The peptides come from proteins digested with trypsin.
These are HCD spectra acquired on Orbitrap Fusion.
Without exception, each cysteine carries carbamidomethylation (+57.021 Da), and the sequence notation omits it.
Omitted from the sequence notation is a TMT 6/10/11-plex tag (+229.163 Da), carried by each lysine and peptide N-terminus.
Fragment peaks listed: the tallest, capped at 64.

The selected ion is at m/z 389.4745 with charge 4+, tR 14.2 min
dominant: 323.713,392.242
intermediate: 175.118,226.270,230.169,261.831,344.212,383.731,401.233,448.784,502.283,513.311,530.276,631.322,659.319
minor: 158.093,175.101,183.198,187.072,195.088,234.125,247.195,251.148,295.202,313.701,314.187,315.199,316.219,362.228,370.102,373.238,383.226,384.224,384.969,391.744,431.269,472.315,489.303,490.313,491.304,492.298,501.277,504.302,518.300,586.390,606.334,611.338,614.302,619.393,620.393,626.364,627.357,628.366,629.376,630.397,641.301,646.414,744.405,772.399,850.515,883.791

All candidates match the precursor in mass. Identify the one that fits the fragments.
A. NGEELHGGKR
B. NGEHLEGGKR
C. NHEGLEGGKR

A (NGEELHGGKR). Matched b and y ions stand at 13 for A, 9 for B and 6 for C.

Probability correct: 99%
Fragment assignments: y1 (175.118) | y3++ (295.202) | y4 (646.414) | y4++ (323.713) | y5++ (392.242) | y5+++ (261.831) | y6++ (448.784) | y9++ (606.334) | b1 (344.212) | b2 (401.233) | b3 (530.276) | b4 (659.319) | b5 (772.399) | y1-NH3 (158.093) | y4-NH3++ (315.199) | y5-NH3++ (383.731) | y7-H2O++ (504.302) | b2-H2O (383.226) | b4-H2O (641.301) | a1 (316.219) | a2 (373.238) | a3 (502.283) | a4 (631.322) | a5 (744.405) | parent-H2O++++ (384.969) | GE internal (187.072) | HG internal (195.088) | LH internal (251.148) | intact tag (230.169)